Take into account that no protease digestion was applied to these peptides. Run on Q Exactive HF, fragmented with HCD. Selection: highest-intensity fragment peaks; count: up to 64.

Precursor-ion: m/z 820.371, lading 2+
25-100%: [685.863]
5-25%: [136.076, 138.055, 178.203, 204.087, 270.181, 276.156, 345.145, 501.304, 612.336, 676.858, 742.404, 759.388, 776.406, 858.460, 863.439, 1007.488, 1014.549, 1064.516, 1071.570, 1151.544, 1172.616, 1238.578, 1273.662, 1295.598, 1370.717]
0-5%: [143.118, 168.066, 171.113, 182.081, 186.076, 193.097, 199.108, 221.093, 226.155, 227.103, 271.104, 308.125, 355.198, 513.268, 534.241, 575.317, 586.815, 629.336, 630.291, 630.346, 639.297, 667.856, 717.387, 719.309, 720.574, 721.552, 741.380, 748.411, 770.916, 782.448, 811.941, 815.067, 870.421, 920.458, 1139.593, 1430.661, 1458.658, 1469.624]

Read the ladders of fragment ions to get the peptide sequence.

The precursor has m/z 820.371 and charge 2+, which gives a neutral mass of 1638.727 Da.

The y-ion series, read from the C-terminus, with a start of 19.018 (water plus a proton):
y1 182.081: +163.063 = Y
y2 345.145: +163.064 = Y
y(n) 1469.624: +1124.479 = a gap (residues unknown)
Last y ion to MH+: 170.11 = tentatively A + V, or G + L/I, order unknown

b ladder as read from the N-terminus, with a proton (1.007) as the base:
b2 171.113: +170.106 = tentatively A + V, or G + L/I, order unknown
b(n) 629.336: +458.223 = a gap (residues unknown)
b(n) 776.406: +147.070 = F
b(n) 863.439: +87.033 = S
b(n) 920.458: +57.019 = G
b(n) 1007.488: +87.030 = S
b(n) 1064.516: +57.028 = G
b(n) 1151.544: +87.028 = S
b(n) 1238.578: +87.034 = S
b(n) 1295.598: +57.020 = G
b(n) 1458.658: +163.060 = Y
The whole peptide (MH+ - H2O) lies 163.07 above the last b ion, matching Y

Reading, N- to C-terminus: <170.106><458.223>FSGSGSSGYY (unresolved stretches are given as masses).

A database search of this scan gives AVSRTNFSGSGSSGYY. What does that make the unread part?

170.106 Da is AV, whose residues add up to 170.106.
458.223 Da is SRTN, whose residues add up to 458.224.
Whole peptide: calculated 1638.727 Da, measured 1638.727.

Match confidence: confident
Identified fragments: immonium Y = 136.076, a2 = 143.118, b2 = 171.113, y1 = 182.081, int(SGY) = 308.125, y2 = 345.145, b6 = 629.336, b14-H2O²⁺ = 639.297, a7 = 748.411, b7 = 776.406, b8 = 863.439, b9 = 920.458, b10 = 1007.488, b11 = 1064.516, b12 = 1151.544, b13 = 1238.578, b14 = 1295.598, a15 = 1430.661, b15 = 1458.658, y14 = 1469.624
Further peaks fit a co-eluting peptide: VGLPTTGGVVEEPKKE [z=2] - b3 = 270.181, y2 = 276.156, y4 = 501.304, y5 = 630.346, y6 = 759.388, y7 = 858.460, y9 = 1014.549, y10 = 1071.570, b12 = 1139.593, y11 = 1172.616, y12 = 1273.662, y13 = 1370.717